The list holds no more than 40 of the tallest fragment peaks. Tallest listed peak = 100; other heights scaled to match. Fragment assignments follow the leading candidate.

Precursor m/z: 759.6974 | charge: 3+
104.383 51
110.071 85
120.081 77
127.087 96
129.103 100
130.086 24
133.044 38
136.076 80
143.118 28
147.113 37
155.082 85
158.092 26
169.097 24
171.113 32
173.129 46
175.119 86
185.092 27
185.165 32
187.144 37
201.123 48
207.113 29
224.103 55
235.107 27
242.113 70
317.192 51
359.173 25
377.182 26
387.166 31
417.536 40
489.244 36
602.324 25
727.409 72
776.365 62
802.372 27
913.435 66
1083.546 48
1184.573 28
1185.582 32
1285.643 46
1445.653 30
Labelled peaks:
175.119  y1+ +R
317.192  y3+ +AA
489.244  y5+ +GD
602.324  y6+ +I
776.365  y7+ +C[Propionamide]
913.435  y8+ +H
1083.546  y10+ +GL
1184.573  y11+ +T
1285.643  y12+ +T
1445.653  y13+ +C[Carbamidomethyl]
802.372  y15++ +SA
155.082  b2+ +GP
242.113  b3+ +S
158.092  y1-NH3+
224.103  b3-H2O+
387.166  b4-H2O+
127.087  a2+
143.118  int AV-CO
171.113  int AV
185.092  int PS
207.113  int YA-CO
235.107  int YA
110.071  imm H
133.044  imm C(cam)
136.076  imm Y
1185.582  y11+ M+1
Ranking:
1. GPSYAVVSAC[Carbamidomethyl]TTGLHC[Propionamide]IGDAAR 90%
Modifications: carbamidomethylation on C10 and propionamide on C16
Calculated monoisotopic mass: 2276.0678 Da
Mass error: +1.1 ppm
Protein: 3-oxoacyl-[acyl-carrier-protein] synthase 2 (fabF, A0ABR4RK43)
Organism: Bordetella bronchiseptica
Measured neutral mass: 2276.070 Da

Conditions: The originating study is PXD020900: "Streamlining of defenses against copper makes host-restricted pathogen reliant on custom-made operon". Source species: Bordetella bronchiseptica. Conditions of this sample: material: cells; medium: Stainer-Scholte medium. The proteins underwent trypsin digestion. Spectra from Q Exactive.